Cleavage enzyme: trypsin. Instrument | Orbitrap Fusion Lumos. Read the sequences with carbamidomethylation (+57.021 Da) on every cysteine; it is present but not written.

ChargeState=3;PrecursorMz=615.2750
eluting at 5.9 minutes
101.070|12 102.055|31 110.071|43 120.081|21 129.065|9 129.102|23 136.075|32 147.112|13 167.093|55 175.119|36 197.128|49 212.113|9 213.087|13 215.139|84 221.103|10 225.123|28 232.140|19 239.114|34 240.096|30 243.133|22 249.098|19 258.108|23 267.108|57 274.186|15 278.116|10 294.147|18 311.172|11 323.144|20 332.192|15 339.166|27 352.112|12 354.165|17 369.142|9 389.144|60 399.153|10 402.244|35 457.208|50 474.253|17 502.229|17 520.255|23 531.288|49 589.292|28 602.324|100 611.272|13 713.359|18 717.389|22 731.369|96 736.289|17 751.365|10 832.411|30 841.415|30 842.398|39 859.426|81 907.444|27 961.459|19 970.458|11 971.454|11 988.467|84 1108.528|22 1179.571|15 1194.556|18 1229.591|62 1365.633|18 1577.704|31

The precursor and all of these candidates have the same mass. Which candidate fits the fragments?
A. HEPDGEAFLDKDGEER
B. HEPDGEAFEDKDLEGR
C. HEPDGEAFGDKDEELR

Answer: B

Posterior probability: 99%
Matched peaks: 175.119 [y1] | 232.140 [y2] | 589.292 [y5] | 717.389 [y6] | 832.411 [y7] | 961.459 [y8] | 1108.528 [y9] | 1179.571 [y10] | 1365.633 [y12] | 1577.704 [y14] | 267.108 [b2] | 240.096 [b4(2+)] | 736.289 [b7] | 249.098 [b2-H2O] | 239.114 [a2] | 258.108 [int. GEA] | 399.153 [int. EPDG] | 102.055 [immonium E] | 110.071 [immonium H] | 120.081 [immonium F]